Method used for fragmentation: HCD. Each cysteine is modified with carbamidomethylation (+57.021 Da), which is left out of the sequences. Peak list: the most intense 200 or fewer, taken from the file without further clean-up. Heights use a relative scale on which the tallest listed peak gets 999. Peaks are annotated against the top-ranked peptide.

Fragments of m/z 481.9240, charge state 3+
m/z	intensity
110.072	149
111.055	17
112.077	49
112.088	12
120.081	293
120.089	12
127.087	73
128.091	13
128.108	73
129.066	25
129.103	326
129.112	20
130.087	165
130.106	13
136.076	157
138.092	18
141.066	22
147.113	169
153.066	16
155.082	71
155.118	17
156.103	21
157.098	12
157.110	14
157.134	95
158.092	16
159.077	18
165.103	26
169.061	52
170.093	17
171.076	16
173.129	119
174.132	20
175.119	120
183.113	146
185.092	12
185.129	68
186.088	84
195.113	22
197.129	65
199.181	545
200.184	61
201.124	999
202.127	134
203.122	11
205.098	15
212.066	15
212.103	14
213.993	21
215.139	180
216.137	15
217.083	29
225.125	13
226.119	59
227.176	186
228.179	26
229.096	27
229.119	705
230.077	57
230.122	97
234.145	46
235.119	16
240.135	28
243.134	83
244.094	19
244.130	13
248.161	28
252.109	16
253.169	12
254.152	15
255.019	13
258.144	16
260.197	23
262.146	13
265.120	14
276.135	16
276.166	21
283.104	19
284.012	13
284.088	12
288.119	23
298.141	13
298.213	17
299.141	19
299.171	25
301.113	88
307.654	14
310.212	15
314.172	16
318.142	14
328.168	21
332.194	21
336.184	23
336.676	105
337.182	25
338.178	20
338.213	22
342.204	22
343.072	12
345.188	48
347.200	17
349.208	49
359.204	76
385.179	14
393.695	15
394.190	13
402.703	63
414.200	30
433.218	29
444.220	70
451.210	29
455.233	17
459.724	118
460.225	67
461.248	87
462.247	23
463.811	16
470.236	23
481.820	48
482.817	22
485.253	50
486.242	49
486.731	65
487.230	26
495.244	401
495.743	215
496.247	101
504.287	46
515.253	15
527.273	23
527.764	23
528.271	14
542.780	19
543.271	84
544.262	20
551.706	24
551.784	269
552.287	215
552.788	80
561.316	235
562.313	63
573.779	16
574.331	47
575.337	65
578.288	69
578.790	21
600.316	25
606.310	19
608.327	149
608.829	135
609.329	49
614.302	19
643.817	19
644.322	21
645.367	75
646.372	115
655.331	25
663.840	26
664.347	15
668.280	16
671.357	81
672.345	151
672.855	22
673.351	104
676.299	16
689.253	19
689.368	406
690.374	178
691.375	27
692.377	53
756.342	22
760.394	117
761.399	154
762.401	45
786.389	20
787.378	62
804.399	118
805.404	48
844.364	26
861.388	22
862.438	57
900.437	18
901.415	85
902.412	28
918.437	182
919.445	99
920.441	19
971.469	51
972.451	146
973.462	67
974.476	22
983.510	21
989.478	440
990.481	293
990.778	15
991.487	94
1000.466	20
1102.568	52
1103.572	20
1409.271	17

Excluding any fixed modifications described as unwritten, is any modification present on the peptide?
Yes, report deamidation on N10.

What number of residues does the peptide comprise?
It has 13 residues.

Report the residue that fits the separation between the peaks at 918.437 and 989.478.
The spacing comes out at 71.041. That corresponds to alanine (A), residue mass 71.037.

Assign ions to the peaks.
504.29 (y4), 561.32 (y5), 689.37 (y6), 345.19 (y6++), 804.40 (y7), 402.70 (y7++), 918.44 (y8), 459.72 (y8++), 989.48 (y9), 495.24 (y9++), 1102.57 (y10), 551.78 (y10++), 608.33 (y11++), 672.86 (y12++), 229.12 (b2), 342.20 (b3), 606.31 (b11++), 215.14 (y2-H2O), 244.13 (y4-NH3++), 671.36 (y6-H2O), 672.35 (y6-NH3), 336.18 (y6-H2O++), 336.68 (y6-NH3++), 786.39 (y7-H2O), 787.38 (y7-NH3), 393.70 (y7-H2O++), 394.19 (y7-NH3++), 900.44 (y8-H2O), 901.42 (y8-NH3), 451.21 (y8-NH3++), 971.47 (y9-H2O), 972.45 (y9-NH3), 486.24 (y9-H2O++), 486.73 (y9-NH3++), 542.78 (y10-H2O++), 543.27 (y10-NH3++), 663.84 (y12-H2O++), 201.12 (a2), 244.09 (int. DQ), 112.09 (immonium R-NH3), 202.13 (a2 13C), 230.12 (b2 13C), 460.23 (y8++ 13C), 487.23 (y9-NH3++ 13C), 495.74 (y9++ 13C), 496.25 (y9++ 13C2), 552.29 (y10++ 13C), 552.79 (y10++ 13C2), 608.83 (y11++ 13C), 609.33 (y11++ 13C2), 664.35 (y12-H2O++ 13C), 673.35 (y6-NH3 13C), 690.37 (y6 13C), 691.38 (y6 13C2), 805.40 (y7 13C), 902.41 (y8-NH3 13C), 919.45 (y8 13C), 920.44 (y8 13C2), 973.46 (y9-NH3 13C), 990.48 (y9 13C), 991.49 (y9 13C2), 1103.57 (y10 13C)

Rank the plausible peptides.
VEIIANDQGN[+0.9840]RIT
Estimated confidence: high

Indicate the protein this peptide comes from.
Endoplasmic reticulum chaperone BiP (HSPA5, P11021), residues 50 to 62.

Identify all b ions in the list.
b2, b3 and b11.

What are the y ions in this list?
y4, y5, y6, y7, y8, y9, y10, y11 and y12.

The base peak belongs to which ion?
The ion at m/z 201.124 is a2, corresponding to the first 2 residues (VE), charge 1+, minus CO.